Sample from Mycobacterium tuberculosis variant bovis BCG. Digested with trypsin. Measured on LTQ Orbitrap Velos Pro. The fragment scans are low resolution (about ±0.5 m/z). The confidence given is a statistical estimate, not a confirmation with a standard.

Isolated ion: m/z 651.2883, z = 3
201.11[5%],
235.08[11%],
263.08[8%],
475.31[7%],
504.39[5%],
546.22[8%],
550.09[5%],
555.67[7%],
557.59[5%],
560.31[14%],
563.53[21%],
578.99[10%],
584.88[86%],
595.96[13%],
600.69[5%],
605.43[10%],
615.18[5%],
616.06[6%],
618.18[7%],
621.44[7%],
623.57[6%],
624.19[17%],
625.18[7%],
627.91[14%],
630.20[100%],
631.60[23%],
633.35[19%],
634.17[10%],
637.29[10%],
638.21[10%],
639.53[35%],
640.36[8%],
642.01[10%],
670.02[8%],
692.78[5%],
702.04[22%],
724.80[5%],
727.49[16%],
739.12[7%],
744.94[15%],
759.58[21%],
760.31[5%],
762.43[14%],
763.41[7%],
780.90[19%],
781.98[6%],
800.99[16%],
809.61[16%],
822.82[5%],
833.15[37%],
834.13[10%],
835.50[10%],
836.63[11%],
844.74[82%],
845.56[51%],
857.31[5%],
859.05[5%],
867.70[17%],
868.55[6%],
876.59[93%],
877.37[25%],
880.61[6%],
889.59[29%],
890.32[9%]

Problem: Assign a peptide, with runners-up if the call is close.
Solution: AESFDEM[Oxidation]RHAEEITDR (almost certain, 99%)

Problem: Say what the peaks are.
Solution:
504.39 → y4
633.35 → y5
762.43 → y6
637.29 → y10^2
702.04 → y11^2
759.58 → y12^2
833.15 → y13^2
876.59 → y14^2
584.88 → y14^3
627.91 → y15^3
201.11 → b2
560.31 → b9^2
595.96 → b10^2
724.80 → b12^2
889.59 → b15^2
634.17 → y5 iso1
763.41 → y6 iso1